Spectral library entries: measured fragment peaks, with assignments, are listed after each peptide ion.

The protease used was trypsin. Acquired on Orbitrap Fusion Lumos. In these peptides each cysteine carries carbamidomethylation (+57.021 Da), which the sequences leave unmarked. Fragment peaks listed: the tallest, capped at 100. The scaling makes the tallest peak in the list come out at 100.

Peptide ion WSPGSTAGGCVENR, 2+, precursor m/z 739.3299
129.102/29
130.065/16
130.087/9
143.119/23
147.113/13
155.082/39 int(PG)
159.092/10 immonium W
171.113/12
173.129/18
175.119/26 y1
178.306/47
180.102/33
201.124/26
214.117/11
217.082/23
242.114/23 int(SPG)
258.145/40
274.120/12 b2
283.142/13
289.163/35 y2
318.183/15
325.149/19
329.182/10
418.206/14 y3
487.912/11
507.016/12
517.273/16 y4
602.772/61 y12^2
718.369/18
734.325/29 y6
791.350/100 y7
847.393/25
862.384/51 y8
890.416/16
963.431/45 y9
964.454/20
1020.450/14
1050.471/39 y10
1078.544/18
1107.487/53 y11
1204.542/49 y12
1205.566/23
Certainty: 0.99

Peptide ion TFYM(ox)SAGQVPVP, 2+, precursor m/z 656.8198
116.071/100 y1
120.081/73 immonium F
129.102/70
130.086/14
131.081/21
133.061/27
136.076/74 immonium Y
145.097/13
147.113/31
159.077/20
159.091/14
169.134/74
171.077/14
173.128/18
175.119/35
185.128/10
185.165/17
186.088/12
186.123/19
187.108/18
189.087/13
197.129/90 y2-18
199.181/18
200.140/11
201.123/19
204.134/10
205.097/20
207.114/12
214.119/12
215.139/28 y2
221.129/17 a2
227.066/16
227.176/14
235.108/21
242.150/11
243.110/14
243.136/17
244.093/16
249.124/15 b2
269.106/11
274.105/20
274.189/12
288.205/15
311.105/10
312.193/18 y3
318.145/18
318.182/22
327.133/11
338.161/12
349.152/21
350.161/11
356.172/46
361.199/11
363.200/10
412.186/12 b3
487.215/19
493.276/11
559.223/12 b4
578.324/21
586.281/11
636.338/26
639.335/12
654.268/10
666.343/11
686.360/19
699.279/15 b6-18
717.295/23 b6
719.367/13
726.379/89
736.363/40
737.366/58
743.419/17
753.333/11
767.891/44
783.375/14
788.868/10
791.340/12
817.427/27
825.444/33
836.439/12
838.378/18 b8-64
844.459/27
849.440/17
850.449/21
874.444/13
881.380/14
882.410/23
884.368/20 b8-18
890.971/15
891.429/11
902.372/39 b8
931.522/14
951.481/12
956.489/28
957.517/25
968.506/19
994.455/11
995.481/15
1001.442/29 b9
1139.538/12
Certainty: 0.99